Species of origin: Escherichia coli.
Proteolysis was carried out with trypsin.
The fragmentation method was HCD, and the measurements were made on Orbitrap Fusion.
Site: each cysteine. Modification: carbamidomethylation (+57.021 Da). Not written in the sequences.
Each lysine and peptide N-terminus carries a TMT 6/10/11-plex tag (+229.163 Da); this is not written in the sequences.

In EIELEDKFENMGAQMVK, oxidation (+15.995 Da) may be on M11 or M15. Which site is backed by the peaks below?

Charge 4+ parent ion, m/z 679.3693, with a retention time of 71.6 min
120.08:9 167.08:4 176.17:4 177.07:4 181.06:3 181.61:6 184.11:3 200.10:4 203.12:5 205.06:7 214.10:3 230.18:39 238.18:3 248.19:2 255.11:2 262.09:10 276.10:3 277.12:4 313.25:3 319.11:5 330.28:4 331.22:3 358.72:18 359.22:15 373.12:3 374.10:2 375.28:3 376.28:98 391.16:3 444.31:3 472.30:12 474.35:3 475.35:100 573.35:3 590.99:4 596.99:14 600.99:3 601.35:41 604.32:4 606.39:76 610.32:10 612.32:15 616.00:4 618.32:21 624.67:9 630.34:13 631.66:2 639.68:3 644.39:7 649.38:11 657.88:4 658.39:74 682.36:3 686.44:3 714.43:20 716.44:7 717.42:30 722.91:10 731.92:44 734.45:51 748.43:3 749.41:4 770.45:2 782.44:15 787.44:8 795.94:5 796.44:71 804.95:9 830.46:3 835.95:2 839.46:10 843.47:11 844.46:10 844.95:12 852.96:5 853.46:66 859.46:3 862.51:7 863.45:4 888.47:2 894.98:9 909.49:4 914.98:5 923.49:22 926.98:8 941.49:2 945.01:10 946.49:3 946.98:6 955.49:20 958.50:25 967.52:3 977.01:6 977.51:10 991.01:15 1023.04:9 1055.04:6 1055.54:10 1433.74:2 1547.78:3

M11 bears the modification, and the peptide is EIELEDKFENM(ox)GAQMVK. With the modification on M11 there is a fit to y3 at 606.39, y4 at 734.45 and b12++ at 955.49; with it on M15 there is not.

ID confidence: 99%
Ion assignments: 376.28 y1; 475.35 y2; 238.18 y2++; 606.39 y3; 734.45 y4; 862.51 y6; 624.67 y12+++; 359.22 b1; 472.30 b2; 601.35 b3; 714.43 b4; 843.47 b5; 958.50 b6; 658.39 b7++; 731.92 b8++; 796.44 b9++; 853.46 b10++; 926.98 b11++; 955.49 b12++; 991.01 b13++; 1055.04 b14++; 716.44 y4-H2O; 717.42 y4-NH3; 649.38 b7-H2O++; 722.91 b8-H2O++; 787.44 b9-H2O++; 844.46 b10-H2O++; 844.95 b10-NH3++; 946.49 b12-H2O++; 946.98 b12-NH3++; 331.22 a1; 444.31 a2; 573.35 a3; 686.44 a4; 177.07 int M(ox)G-CO; 200.10 int AQ; 205.06 int M(ox)G; 262.09 int NM(ox); 276.10 int M(ox)GA; 277.12 int FE; 319.11 int NM(ox)G; 391.16 int FEN; 748.43 int KFEN; 749.41 int EDKF; 120.08 imm F; 1055.54 b14++ 13C